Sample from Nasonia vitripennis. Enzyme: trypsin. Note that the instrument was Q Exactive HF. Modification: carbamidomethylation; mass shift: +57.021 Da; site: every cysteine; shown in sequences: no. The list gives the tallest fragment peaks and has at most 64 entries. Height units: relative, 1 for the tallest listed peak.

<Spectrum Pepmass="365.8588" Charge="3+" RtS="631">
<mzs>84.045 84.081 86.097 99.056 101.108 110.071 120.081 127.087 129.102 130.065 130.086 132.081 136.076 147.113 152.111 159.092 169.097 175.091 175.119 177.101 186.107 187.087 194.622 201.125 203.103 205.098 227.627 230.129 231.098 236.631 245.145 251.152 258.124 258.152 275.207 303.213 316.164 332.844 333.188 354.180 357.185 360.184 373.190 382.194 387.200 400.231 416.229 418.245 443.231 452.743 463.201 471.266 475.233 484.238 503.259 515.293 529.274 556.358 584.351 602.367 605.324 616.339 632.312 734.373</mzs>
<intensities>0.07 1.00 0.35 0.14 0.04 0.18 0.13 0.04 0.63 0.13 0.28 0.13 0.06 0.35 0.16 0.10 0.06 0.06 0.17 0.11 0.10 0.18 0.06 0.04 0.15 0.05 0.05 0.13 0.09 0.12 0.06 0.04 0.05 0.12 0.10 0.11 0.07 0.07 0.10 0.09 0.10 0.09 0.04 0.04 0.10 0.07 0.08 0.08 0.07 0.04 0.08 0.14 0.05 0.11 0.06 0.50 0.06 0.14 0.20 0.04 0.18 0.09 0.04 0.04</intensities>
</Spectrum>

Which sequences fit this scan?
KGFM[Oxidation]TPDRK (0.99)

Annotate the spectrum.
immonium K-NH3 (84.081); y1-H2O (129.102); y4 (515.293); y1 (147.113); y1-NH3 (130.086); y2^2 (152.111); immonium F (120.081); y4^2 (258.152); y8^2 (484.238); y2 (303.213); b3 (333.188); y5 (616.339); prec-NH3^3 (360.184); b4-CH4SO (416.229); y3 (418.245); b4-NH3 (463.201); y3-H2O (400.231); b3-NH3 (316.164); b2-NH3 (169.097); b8^2 (475.233); a1 (101.108); y6^2 (382.194); y6-H2O^2 (373.190)